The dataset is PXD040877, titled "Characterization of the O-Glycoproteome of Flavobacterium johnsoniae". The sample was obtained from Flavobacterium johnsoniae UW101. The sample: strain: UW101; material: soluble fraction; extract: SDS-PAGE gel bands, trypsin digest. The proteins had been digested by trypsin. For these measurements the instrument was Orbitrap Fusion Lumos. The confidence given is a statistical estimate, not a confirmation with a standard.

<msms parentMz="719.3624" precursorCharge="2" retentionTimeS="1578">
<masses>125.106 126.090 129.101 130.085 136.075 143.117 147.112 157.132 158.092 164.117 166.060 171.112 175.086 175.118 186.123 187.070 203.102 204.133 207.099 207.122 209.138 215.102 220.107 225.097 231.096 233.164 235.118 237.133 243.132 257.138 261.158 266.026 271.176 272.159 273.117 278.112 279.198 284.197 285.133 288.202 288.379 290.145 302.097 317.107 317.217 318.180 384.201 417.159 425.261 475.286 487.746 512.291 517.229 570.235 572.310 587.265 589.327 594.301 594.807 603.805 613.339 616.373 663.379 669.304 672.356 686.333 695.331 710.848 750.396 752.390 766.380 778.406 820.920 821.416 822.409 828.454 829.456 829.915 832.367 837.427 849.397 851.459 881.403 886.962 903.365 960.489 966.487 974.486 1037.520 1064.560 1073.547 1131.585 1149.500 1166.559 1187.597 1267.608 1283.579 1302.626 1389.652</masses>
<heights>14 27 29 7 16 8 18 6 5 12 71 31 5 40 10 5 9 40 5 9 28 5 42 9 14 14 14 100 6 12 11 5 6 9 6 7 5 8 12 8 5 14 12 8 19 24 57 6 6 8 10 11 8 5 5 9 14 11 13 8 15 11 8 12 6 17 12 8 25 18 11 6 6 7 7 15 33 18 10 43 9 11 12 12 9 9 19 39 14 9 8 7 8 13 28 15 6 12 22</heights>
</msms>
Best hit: (ac)-KTEADVYNSALGK
Match probability: 0.90
Molecular formula: C62H100N16O23
Calculated monoisotopic mass: 1436.7147 Da
Intensity explained: 26%
Taxon: Flavobacterium johnsoniae
Ions assigned: 129.101 (y1-H2O), 130.085 (y1-NH3), 136.075 (immonium Y), 143.117 (a1), 147.112 (y1), 171.112 (b1), 186.123 (y2-H2O), 204.133 (y2), 272.159 (b2), 273.117 (internal NSA), 317.217 (y3), 417.159 (internal TEAD), 475.286 (y5), 517.229 (b9-NH3^2), 570.235 (b5-NH3), 587.265 (b5), 589.327 (y6), 669.304 (b6-NH3), 686.333 (b6), 710.848 (precursor-NH3^2), 752.390 (y7), 832.367 (b7-NH3), 849.397 (b7), 851.459 (y8), 966.487 (y9), 1037.520 (y10), 1166.559 (y11), 1267.608 (y12)